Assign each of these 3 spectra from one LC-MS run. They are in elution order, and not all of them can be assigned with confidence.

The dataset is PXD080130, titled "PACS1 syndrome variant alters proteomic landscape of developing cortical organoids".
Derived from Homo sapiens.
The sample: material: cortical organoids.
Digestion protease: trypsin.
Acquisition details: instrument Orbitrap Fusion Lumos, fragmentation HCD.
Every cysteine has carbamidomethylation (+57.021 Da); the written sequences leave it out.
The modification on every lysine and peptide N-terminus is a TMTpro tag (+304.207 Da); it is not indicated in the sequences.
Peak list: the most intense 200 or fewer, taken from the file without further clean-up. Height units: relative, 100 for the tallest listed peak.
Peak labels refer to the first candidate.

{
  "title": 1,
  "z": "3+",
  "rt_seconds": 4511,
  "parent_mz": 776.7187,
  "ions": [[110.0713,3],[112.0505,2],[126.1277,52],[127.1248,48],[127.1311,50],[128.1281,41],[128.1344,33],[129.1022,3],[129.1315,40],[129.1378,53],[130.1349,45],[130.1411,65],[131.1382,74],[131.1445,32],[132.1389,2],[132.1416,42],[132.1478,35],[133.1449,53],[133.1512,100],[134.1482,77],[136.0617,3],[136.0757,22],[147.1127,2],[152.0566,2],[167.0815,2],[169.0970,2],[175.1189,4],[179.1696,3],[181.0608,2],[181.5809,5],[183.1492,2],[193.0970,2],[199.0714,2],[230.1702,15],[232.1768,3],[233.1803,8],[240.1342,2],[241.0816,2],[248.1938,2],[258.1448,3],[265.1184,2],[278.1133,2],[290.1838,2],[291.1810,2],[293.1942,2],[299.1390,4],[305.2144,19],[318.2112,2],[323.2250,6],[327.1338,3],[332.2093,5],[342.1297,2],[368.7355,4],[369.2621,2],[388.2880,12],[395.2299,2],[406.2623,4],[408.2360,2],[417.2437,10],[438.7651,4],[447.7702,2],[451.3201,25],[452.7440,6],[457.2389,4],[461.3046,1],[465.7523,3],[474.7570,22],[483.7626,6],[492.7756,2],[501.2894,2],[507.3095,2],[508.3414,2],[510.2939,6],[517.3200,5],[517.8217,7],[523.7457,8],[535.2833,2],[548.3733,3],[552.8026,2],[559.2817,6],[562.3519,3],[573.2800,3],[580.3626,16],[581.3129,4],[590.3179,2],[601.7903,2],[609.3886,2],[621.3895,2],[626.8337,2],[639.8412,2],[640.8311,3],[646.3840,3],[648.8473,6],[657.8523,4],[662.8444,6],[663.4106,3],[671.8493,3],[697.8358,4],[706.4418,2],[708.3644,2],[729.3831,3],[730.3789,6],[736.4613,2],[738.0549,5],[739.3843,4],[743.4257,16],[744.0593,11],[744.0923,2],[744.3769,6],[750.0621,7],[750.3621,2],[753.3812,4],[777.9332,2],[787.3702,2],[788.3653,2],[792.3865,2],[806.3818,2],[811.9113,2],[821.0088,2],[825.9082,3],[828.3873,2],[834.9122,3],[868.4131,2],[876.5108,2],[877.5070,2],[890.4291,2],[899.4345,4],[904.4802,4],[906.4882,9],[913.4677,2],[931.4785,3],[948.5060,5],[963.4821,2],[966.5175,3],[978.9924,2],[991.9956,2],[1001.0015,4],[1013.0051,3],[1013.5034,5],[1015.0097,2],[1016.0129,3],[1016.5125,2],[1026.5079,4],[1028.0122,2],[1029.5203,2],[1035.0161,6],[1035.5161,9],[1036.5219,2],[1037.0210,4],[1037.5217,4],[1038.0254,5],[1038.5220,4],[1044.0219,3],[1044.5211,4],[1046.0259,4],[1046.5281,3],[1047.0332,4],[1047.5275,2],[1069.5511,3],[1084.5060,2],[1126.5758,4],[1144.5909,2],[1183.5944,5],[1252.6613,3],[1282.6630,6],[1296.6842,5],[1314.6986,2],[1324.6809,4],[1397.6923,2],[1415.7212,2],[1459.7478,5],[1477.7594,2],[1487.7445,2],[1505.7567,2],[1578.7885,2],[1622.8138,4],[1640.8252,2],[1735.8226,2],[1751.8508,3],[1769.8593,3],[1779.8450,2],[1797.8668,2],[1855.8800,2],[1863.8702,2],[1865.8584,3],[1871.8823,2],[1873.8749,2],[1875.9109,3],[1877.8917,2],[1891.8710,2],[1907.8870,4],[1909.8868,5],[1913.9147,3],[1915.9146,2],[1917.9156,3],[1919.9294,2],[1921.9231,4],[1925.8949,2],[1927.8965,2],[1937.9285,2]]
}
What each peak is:
| m/z | ion |
|---|---|
| 451.3201 | y1+ |
| 580.3626 | y2+ |
| 743.4257 | y3+ |
| 906.4882 | y4+ |
| 1069.5511 | y5+ |
| 535.2833 | y5++ |
| 1126.5758 | y6+ |
| 1183.5944 | y7+ |
| 1282.6630 | y8+ |
| 1397.6923 | y9+ |
| 406.2623 | b1+ |
| 507.3095 | b2+ |
| 663.4106 | b3+ |
| 332.2093 | b3++ |
| 523.7457 | b6++ |
| 573.2800 | b7++ |
| 601.7903 | b8++ |
| 562.3519 | y2-H2O+ |
| 646.3840 | b3-NH3+ |
| 417.2437 | b5-H3PO4++ |
| 948.5060 | b6-H3PO4+ |
| 474.7570 | b6-H3PO4++ |
| 552.8026 | b8-H3PO4++ |
| 581.3129 | b9-H3PO4++ |
| 1324.6809 | b10-H3PO4+ |
| 662.8444 | b10-H3PO4++ |
| 1487.7445 | b11-H3PO4+ |
| 744.3769 | b11-H3PO4++ |
| 825.9082 | b12-H3PO4++ |
| 1779.8450 | b13-H3PO4+ |
| 890.4291 | b13-H3PO4++ |
| 744.0593 | precursor-H3PO4+++ |
| 278.1133 | internal-GGY |
| 136.0757 | Imm-Y |
| 305.2144 | tag ion |
| 126.1277 | reporter |
| 127.1248 | reporter |
| 127.1311 | reporter |
| 128.1281 | reporter |
| 128.1344 | reporter |
| 129.1315 | reporter |
| 129.1378 | reporter |
| 130.1349 | reporter |
| 130.1411 | reporter |
| 131.1382 | reporter |
| 131.1445 | reporter |
| 132.1389 | reporter |
| 132.1416 | reporter |
| 132.1478 | reporter |
| 133.1449 | reporter |
| 133.1512 | reporter |
| 134.1482 | reporter |
Interpretation: TTRTS(ph)DVGGYYYEK
Reliability: 0.85
Runners-up: TTRT(ph)SDVGGYYYEK (confidence 0.15)
Modifications: phosphorylation on S5 | Protein match: Microtubule-associated protein 1B (MAP1B, P46821) | Protein's organism: Homo sapiens

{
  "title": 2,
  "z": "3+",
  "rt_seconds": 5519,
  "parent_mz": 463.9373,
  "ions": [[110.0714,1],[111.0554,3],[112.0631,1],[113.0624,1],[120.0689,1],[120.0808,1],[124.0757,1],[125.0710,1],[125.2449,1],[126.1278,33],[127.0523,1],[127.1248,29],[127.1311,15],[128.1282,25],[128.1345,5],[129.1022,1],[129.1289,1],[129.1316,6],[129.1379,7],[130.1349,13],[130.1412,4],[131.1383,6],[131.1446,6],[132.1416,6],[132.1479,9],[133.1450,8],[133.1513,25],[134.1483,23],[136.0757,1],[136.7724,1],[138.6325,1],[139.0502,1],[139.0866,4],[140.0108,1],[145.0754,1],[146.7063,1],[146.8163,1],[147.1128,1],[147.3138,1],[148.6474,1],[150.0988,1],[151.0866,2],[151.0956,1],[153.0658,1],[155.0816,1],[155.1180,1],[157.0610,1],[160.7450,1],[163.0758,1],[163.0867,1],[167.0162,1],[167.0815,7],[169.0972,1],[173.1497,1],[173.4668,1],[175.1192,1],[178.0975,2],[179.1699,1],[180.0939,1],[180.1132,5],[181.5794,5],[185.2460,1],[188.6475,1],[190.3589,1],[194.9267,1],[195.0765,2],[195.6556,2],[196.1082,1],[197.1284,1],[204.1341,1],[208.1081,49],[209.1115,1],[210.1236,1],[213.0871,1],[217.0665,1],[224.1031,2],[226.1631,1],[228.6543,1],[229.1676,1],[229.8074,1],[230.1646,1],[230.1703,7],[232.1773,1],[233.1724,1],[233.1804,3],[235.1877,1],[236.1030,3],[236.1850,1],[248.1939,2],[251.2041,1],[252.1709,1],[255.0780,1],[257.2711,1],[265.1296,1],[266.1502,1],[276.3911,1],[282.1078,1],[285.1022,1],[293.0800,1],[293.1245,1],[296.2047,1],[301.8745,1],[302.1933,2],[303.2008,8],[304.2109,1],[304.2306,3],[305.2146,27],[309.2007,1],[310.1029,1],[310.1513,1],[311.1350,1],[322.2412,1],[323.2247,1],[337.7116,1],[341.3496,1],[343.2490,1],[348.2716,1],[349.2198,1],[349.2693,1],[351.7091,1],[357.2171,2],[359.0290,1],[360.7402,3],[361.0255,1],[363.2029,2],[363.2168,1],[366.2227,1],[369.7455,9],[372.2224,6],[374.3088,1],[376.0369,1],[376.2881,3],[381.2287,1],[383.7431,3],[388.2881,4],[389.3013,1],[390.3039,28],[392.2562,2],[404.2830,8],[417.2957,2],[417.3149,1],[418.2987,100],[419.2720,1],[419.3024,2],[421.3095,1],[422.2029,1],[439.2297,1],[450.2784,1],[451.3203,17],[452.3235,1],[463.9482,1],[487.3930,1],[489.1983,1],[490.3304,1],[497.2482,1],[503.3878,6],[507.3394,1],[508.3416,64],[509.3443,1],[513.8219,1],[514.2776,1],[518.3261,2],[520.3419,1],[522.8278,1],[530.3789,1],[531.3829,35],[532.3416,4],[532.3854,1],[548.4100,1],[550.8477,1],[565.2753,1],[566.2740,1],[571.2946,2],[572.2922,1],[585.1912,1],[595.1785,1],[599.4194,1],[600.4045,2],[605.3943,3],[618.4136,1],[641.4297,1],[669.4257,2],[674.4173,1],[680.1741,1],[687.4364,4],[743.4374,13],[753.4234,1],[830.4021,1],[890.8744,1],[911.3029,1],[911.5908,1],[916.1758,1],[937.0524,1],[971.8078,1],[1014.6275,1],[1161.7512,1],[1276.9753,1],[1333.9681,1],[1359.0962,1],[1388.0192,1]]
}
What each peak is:
| m/z | ion |
|---|---|
| 451.3203 | y1+ |
| 226.1631 | y1++ |
| 508.3416 | y2+ |
| 605.3943 | y3+ |
| 303.2008 | y3++ |
| 418.2987 | b1+ |
| 531.3829 | b2+ |
| 618.4136 | b3+ |
| 490.3304 | y2-H2O+ |
| 674.4173 | y4-H3PO4+ |
| 337.7116 | y4-H3PO4++ |
| 381.2287 | y5-H3PO4++ |
| 600.4045 | b3-H2O+ |
| 687.4364 | b4-H3PO4+ |
| 390.3039 | a1+ |
| 503.3878 | a2+ |
| 155.0816 | internal-PG |
| 305.2146 | tag ion |
| 126.1278 | reporter |
| 127.1248 | reporter |
| 127.1311 | reporter |
| 128.1282 | reporter |
| 128.1345 | reporter |
| 129.1289 | reporter |
| 129.1316 | reporter |
| 129.1379 | reporter |
| 130.1349 | reporter |
| 130.1412 | reporter |
| 131.1383 | reporter |
| 131.1446 | reporter |
| 132.1416 | reporter |
| 132.1479 | reporter |
| 133.1450 | reporter |
| 133.1513 | reporter |
| 134.1483 | reporter |
| 419.3024 | b1+ M+1 |
| 452.3235 | y1+ M+1 |
| 509.3443 | y2+ M+1 |
| 532.3854 | b2+ M+1 |
Interpretation: LLSS(ph)PGK
Reliability: 0.70
Runners-up: LISS(ph)PGK (confidence 0.25)

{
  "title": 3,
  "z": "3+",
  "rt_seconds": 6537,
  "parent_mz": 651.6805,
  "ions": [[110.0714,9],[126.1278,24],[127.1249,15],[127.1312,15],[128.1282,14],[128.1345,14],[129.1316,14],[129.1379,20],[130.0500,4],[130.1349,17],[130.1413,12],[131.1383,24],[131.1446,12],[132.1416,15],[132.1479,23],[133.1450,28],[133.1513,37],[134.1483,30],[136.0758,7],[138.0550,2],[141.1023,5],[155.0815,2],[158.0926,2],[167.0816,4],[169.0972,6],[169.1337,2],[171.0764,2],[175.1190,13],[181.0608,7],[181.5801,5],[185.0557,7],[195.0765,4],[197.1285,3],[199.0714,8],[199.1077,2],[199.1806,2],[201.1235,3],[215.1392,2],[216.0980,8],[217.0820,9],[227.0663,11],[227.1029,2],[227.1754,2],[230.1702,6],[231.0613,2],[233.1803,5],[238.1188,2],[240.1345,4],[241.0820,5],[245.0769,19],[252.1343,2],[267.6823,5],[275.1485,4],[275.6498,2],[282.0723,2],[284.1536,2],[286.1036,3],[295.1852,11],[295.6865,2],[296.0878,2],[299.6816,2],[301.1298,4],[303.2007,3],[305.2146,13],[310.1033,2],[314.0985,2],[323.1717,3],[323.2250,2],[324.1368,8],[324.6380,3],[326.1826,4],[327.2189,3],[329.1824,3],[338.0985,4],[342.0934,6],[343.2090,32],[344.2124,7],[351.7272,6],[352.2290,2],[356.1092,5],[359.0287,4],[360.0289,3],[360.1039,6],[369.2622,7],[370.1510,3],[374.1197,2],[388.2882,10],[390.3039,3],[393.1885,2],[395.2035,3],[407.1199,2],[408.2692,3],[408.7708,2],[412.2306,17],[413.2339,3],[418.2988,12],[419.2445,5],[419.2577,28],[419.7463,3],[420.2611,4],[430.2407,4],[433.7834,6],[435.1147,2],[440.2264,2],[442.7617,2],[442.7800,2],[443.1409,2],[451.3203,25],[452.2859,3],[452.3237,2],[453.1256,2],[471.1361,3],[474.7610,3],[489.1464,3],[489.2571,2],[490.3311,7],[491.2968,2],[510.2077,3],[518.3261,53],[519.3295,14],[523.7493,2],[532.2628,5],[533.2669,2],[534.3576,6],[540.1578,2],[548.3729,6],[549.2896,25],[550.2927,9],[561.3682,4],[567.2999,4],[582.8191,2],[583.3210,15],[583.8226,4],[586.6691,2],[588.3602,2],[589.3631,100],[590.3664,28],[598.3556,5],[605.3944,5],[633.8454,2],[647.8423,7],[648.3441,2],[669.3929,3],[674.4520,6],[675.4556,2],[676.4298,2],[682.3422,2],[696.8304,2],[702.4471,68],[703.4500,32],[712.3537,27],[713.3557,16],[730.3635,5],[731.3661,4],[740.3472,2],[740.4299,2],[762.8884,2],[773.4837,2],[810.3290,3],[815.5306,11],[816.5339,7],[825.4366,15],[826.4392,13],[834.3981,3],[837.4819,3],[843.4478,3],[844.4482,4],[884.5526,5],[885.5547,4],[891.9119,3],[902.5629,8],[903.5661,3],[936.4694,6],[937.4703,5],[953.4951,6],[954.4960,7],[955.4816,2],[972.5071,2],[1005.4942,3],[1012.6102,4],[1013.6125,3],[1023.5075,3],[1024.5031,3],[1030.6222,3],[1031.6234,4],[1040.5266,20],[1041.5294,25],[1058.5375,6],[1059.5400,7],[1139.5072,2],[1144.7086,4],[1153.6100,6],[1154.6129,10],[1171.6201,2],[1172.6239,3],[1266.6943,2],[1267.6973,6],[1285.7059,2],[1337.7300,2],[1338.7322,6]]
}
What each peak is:
| m/z | ion |
|---|---|
| 175.1190 | y1+ |
| 343.2090 | y3+ |
| 510.2077 | y4+ |
| 324.1368 | y5++ |
| 810.3290 | y6+ |
| 419.2577 | b1+ |
| 518.3261 | b2+ |
| 589.3631 | b3+ |
| 702.4471 | b4+ |
| 815.5306 | b5+ |
| 902.5629 | b6+ |
| 1030.6222 | b7+ |
| 158.0926 | y1-NH3+ |
| 326.1826 | y3-NH3+ |
| 412.2306 | y4-H3PO4+ |
| 549.2896 | y5-H3PO4+ |
| 275.1485 | y5-H3PO4++ |
| 712.3537 | y6-H3PO4+ |
| 825.4366 | y7-H3PO4+ |
| 953.4951 | y8-H3PO4+ |
| 1040.5266 | y9-H3PO4+ |
| 1153.6100 | y10-H3PO4+ |
| 1266.6943 | y11-H3PO4+ |
| 633.8454 | y11-H3PO4++ |
| 1337.7300 | y12-H3PO4+ |
| 884.5526 | b6-H2O+ |
| 1012.6102 | b7-H2O+ |
| 490.3311 | a2+ |
| 561.3682 | a3+ |
| 674.4520 | a4+ |
| 141.1023 | internal-PA-CO |
| 169.0972 | internal-PA |
| 199.1806 | internal-LL-CO |
| 201.1235 | internal-LS |
| 216.0980 | internal-SQ |
| 227.1754 | internal-LL |
| 301.1298 | internal-YH |
| 329.1824 | internal-LSQ |
| 110.0714 | Imm-H |
| 136.0758 | Imm-Y |
| 305.2146 | tag ion |
| 126.1278 | reporter |
| 127.1249 | reporter |
| 127.1312 | reporter |
| 128.1282 | reporter |
| 128.1345 | reporter |
| 129.1316 | reporter |
| 129.1379 | reporter |
| 130.1349 | reporter |
| 130.1413 | reporter |
| 131.1383 | reporter |
| 131.1446 | reporter |
| 132.1416 | reporter |
| 132.1479 | reporter |
| 133.1450 | reporter |
| 133.1513 | reporter |
| 134.1483 | reporter |
| 275.6498 | y5-H3PO4++ M+1 |
| 324.6380 | y5++ M+1 |
| 344.2124 | y3+ M+1 |
| 413.2339 | y4-H3PO4+ M+1 |
| 420.2611 | b1+ M+1 |
| 519.3295 | b2+ M+1 |
| 550.2927 | y5-H3PO4+ M+1 |
| 590.3664 | b3+ M+1 |
| 675.4556 | a4+ M+1 |
| 703.4500 | b4+ M+1 |
| 713.3557 | y6-H3PO4+ M+1 |
| 816.5339 | b5+ M+1 |
| 826.4392 | y7-H3PO4+ M+1 |
| 885.5547 | b6-H2O+ M+1 |
| 903.5661 | b6+ M+1 |
| 954.4960 | y8-H3PO4+ M+1 |
| 1013.6125 | b7-H2O+ M+1 |
| 1041.5294 | y9-H3PO4+ M+1 |
Interpretation: NVALLSQLYHS(ph)PAR
Reliability: 0.99
Modifications: phosphorylation on S11 | Protein match: ELAV-like protein 1 (ELAVL1, Q15717) | Protein's organism: Homo sapiens